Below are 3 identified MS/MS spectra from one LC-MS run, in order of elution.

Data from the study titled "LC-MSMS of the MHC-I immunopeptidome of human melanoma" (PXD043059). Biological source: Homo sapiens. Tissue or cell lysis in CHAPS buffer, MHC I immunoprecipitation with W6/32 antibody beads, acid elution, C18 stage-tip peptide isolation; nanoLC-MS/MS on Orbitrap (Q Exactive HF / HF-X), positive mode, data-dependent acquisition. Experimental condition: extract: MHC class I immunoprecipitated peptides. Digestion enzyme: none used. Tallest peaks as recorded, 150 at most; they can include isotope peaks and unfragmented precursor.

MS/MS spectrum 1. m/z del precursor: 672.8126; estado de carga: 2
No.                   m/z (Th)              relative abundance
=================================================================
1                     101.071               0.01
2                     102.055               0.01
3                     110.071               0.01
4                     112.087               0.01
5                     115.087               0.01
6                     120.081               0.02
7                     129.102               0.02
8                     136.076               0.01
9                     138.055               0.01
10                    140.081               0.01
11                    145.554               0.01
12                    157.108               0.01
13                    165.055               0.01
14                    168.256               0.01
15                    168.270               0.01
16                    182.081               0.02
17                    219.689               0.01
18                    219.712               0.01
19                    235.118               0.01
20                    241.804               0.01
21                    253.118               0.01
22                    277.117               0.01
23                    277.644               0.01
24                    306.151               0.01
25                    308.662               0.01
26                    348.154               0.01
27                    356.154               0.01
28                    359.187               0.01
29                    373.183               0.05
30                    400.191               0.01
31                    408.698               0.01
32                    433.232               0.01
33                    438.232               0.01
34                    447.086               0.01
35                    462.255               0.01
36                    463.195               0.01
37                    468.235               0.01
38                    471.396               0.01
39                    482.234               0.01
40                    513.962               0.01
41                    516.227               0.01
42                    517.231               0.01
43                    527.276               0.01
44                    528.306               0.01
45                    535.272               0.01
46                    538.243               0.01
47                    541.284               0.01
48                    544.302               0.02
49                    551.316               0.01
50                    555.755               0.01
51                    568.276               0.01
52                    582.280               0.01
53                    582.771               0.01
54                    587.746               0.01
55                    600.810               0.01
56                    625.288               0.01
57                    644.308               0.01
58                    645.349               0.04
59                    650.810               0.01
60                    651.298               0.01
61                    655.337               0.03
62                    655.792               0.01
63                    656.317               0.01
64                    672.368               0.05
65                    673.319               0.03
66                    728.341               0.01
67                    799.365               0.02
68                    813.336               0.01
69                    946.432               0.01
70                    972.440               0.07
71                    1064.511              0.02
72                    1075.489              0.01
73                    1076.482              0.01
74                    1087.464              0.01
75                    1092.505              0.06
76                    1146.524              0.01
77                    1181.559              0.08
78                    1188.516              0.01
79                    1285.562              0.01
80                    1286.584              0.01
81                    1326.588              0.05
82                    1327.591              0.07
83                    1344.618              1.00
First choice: RTDSREAFEAY, probability 90%
Calculated mass: 1343.6106 Da
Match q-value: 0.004
Protein match: Plexin-B2 (PLXNB2, O15031)
Precursor neutral mass: 1343.611 Da
What each peak is: {"182.081": "y1 +Y", "253.118": "y2 +A", "972.440": "y8", "1087.464": "y9 +D", "1188.516": "y10 +T", "373.183": "b3 +RTD", "308.662": "b5^2 +SR", "408.698": "b7^2 +EA", "482.234": "b8^2 +F", "1092.505": "b9 +E", "582.280": "b10^2 +A", "356.154": "b3-NH3", "799.365": "b7-NH3", "400.191": "b7-NH3^2", "946.432": "b8-NH3", "1075.489": "b9-NH3", "538.243": "b9-NH3^2", "1146.524": "b10-NH3", "1064.511": "a9", "1344.618": "precursor", "102.055": "immonium E", "112.087": "immonium R-NH3", "120.081": "immonium F", "136.076": "immonium Y"}

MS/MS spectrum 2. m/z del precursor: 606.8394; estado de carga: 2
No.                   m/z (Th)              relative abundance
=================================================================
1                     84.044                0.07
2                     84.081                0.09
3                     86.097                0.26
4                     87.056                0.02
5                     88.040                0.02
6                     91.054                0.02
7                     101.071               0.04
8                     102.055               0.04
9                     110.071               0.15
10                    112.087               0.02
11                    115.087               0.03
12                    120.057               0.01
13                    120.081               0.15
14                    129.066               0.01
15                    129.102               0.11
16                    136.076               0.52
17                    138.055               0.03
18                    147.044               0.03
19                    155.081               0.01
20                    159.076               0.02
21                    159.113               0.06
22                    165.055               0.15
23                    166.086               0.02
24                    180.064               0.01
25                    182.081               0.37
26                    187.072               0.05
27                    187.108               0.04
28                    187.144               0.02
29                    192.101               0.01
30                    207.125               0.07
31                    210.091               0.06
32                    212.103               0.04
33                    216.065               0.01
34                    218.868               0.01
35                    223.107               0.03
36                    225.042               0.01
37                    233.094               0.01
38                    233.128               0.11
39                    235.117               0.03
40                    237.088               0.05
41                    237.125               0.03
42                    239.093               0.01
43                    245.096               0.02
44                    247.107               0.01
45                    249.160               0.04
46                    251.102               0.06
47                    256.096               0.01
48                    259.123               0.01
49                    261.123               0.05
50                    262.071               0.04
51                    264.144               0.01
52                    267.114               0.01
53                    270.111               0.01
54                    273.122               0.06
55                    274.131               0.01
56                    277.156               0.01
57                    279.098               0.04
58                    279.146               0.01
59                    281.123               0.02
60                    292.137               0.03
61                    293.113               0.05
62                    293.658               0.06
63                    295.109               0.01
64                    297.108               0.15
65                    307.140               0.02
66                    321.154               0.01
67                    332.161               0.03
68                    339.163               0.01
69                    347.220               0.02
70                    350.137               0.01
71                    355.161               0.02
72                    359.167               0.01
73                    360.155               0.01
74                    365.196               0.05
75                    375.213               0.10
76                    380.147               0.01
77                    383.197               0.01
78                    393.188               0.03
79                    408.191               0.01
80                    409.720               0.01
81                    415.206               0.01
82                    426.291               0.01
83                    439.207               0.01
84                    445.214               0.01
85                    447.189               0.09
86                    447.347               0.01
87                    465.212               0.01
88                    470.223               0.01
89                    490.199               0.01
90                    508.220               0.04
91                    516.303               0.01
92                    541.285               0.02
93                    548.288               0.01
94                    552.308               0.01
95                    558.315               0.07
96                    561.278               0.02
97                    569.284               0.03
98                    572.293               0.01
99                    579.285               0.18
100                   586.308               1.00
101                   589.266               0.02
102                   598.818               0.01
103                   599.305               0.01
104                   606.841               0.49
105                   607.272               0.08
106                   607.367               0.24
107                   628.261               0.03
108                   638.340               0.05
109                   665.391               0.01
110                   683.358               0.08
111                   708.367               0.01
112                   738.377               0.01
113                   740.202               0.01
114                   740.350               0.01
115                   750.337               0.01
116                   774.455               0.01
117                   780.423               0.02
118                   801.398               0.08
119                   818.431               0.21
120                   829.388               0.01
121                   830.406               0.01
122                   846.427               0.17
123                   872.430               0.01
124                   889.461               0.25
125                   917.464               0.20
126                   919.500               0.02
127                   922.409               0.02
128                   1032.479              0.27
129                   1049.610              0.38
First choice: YLRDIITRY, probability 95%
Calculated mass: 1211.6663 Da
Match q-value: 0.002
Protein match: Delta(3,5)-Delta(2,4)-dienoyl-CoA isomerase, mitochondrial (ECH1, Q13011)
Precursor neutral mass: 1211.664 Da
What each peak is: {"182.081": "y1 +Y", "552.308": "y4 +ITR", "665.391": "y5 +I", "780.423": "y6 +D", "1049.610": "y8 +LR", "277.156": "b2 +YL", "548.288": "b4 +RD", "774.455": "b6 +II", "516.303": "b8^2 +TR", "321.154": "y2-NH3", "919.500": "y7-NH3", "249.160": "a2", "606.841": "precursor^2", "86.097": "immonium L/I", "88.040": "immonium D", "112.087": "immonium R-NH3", "136.076": "immonium Y"}

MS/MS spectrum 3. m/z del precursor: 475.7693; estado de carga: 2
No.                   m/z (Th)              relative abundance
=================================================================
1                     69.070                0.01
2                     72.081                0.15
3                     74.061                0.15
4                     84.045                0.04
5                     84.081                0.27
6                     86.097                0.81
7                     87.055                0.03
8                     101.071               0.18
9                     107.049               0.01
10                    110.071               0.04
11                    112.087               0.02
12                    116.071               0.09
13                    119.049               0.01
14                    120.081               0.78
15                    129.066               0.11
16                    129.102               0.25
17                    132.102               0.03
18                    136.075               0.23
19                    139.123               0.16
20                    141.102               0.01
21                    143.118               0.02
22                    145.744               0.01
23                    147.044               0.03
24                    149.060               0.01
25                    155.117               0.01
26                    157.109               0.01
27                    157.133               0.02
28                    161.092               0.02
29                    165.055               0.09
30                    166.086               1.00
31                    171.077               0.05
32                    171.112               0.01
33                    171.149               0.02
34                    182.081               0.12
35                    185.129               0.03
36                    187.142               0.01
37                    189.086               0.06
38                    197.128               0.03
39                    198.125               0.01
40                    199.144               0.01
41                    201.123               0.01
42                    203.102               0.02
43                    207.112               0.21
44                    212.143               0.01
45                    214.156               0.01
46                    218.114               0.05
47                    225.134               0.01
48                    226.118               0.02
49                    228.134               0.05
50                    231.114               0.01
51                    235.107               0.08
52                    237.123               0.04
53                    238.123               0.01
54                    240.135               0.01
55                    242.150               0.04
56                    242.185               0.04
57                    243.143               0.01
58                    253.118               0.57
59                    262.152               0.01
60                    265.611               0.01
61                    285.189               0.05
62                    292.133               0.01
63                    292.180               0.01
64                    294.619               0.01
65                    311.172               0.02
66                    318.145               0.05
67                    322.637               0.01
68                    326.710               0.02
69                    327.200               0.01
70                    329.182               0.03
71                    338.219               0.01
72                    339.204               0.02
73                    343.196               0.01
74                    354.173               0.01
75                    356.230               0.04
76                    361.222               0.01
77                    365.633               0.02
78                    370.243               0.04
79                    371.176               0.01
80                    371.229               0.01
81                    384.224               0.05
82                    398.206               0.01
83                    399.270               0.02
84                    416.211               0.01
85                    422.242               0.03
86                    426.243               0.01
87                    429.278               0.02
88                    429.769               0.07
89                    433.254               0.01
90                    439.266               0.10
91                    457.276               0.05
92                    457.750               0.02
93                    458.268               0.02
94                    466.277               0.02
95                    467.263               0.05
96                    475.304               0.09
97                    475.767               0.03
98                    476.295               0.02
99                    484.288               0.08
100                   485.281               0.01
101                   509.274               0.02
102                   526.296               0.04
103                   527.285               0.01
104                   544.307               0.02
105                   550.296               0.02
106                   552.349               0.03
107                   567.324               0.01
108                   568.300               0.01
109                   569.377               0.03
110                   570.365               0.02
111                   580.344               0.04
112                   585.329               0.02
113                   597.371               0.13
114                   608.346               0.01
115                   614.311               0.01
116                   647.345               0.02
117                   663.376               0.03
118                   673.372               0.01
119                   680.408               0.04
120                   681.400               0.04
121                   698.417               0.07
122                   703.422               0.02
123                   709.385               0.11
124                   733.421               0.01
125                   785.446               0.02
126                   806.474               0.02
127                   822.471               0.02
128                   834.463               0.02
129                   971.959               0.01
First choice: GAIKNLTSF, probability 99%
Calculated mass: 949.5233 Da
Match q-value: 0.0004
Protein match: CMP-N-acetylneuraminate-beta-galactosamide-alpha-2,3-sialyltransferase 4 (ST3GAL4, Q11206)
Precursor neutral mass: 949.524 Da
What each peak is: {"166.086": "y1 +F", "253.118": "y2 +S", "709.385": "y6", "822.471": "y7 +I", "129.066": "b2 +GA", "242.150": "b3 +I", "370.243": "b4 +K", "484.288": "b5 +N", "597.371": "b6 +L", "698.417": "b7 +T", "785.446": "b8 +S", "235.107": "y2-H2O", "466.277": "b5-H2O", "580.344": "b6-NH3", "680.408": "b7-H2O", "384.224": "b8-H2O^2", "101.071": "a2", "214.156": "a3", "569.377": "a6", "475.767": "precursor^2", "157.133": "int(AI-CO)", "161.092": "int(TS-CO)", "171.077": "int(TS-H2O)", "185.129": "int(AI)", "189.086": "int(TS)", "228.134": "int(NL)", "242.185": "int(IK)", "243.143": "int(KN)", "311.172": "int(NLT-H2O)", "329.182": "int(NLT)", "356.230": "int(IKN)", "416.211": "int(NLTS)", "457.276": "int(KNLT)", "74.061": "immonium T", "84.081": "immonium K-NH3", "86.097": "immonium L/I", "87.055": "immonium N", "120.081": "immonium F"}